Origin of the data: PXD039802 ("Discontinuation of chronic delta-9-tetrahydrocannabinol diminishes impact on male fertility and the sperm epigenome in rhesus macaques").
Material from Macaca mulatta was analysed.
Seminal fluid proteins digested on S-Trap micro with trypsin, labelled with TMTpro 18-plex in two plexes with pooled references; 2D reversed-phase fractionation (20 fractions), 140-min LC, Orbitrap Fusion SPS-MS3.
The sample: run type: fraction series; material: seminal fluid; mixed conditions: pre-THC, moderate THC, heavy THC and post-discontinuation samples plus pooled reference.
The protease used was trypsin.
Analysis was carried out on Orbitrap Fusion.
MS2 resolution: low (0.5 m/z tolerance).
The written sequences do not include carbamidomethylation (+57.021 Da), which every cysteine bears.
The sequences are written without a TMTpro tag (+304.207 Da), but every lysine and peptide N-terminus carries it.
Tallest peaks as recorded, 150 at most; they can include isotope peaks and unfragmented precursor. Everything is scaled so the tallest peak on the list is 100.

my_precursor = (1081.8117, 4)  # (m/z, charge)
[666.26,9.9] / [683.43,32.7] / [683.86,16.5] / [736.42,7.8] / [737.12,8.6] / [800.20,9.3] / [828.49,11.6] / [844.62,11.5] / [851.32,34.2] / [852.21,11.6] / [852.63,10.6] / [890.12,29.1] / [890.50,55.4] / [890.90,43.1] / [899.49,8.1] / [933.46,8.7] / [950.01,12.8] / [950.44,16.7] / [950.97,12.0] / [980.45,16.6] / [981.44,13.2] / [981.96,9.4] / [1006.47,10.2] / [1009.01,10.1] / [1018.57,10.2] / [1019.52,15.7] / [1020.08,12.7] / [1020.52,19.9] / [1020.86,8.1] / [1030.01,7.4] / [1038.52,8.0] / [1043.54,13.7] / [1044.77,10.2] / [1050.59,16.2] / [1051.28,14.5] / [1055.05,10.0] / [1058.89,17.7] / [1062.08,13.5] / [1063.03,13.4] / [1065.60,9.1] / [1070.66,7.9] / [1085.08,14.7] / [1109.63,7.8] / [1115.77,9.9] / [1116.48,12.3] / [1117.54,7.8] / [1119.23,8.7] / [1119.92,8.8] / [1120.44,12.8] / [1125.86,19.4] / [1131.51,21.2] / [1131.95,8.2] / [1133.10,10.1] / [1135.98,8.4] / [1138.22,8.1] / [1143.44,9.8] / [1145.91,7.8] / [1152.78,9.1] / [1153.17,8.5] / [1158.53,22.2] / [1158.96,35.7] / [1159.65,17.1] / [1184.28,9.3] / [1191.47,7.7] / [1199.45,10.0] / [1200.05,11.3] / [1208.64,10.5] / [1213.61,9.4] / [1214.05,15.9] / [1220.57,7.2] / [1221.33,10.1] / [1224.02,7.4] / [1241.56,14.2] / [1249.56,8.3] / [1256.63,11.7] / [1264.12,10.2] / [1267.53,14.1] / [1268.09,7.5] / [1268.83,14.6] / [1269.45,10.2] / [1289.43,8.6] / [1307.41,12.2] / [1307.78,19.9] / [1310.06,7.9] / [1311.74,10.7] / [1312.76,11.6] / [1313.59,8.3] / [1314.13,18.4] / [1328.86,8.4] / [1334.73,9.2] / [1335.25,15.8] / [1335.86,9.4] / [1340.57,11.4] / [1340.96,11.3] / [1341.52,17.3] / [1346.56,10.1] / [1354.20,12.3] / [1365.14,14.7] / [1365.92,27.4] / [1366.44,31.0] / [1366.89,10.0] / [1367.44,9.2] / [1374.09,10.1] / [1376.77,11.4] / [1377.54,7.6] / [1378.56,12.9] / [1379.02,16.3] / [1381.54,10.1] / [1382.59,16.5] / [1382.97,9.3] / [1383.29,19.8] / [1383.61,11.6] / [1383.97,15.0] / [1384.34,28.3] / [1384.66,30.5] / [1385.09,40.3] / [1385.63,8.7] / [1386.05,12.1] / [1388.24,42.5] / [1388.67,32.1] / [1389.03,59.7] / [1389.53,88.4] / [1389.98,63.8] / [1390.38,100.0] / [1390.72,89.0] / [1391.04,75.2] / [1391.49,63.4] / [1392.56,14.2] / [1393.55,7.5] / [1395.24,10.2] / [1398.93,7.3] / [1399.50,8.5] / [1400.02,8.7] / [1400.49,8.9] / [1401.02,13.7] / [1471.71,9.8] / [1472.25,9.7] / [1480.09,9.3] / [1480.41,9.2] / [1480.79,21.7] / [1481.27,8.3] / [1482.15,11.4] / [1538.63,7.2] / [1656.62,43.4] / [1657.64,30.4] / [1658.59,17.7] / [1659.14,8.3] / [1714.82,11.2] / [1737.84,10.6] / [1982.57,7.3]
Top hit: TCVADESAENCDKSLHTLFGDKLCTVATLR, 0.99
Elemental formula: C165[13C]21H306N44[15N]6O60S3 | Calculated monoisotopic mass: 4323.2119 Da | Mass error: +1.3 ppm | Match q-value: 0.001 | Observed mass: 4323.218 Da
Fragment ions:
ion	m/z
y(8)+	933.46
y(9)+	1365.92
y(9)++	683.43
y(10)+	1480.79
y(15)++	1018.57
y(18)++	1334.73
y(18)+++	890.50
y(20)++	1472.25
y(25)+++	1158.96
y(27)+++	1220.57
b(4)+	736.42
b(5)+	851.32
b(6)+	980.45
b(9)+	1267.53
b(10)+	1381.54
b(12)+	1656.62
b(16)++	1213.61
b(17)++	1264.12
b(21)++	1480.09
b(8)-H2O+	1120.44
b(9)-H2O+	1249.56
b(19)-H2O++	1385.09
b(5)+ 13C	852.21
b(6)+ 13C	981.44
b(12)+ 13C	1657.64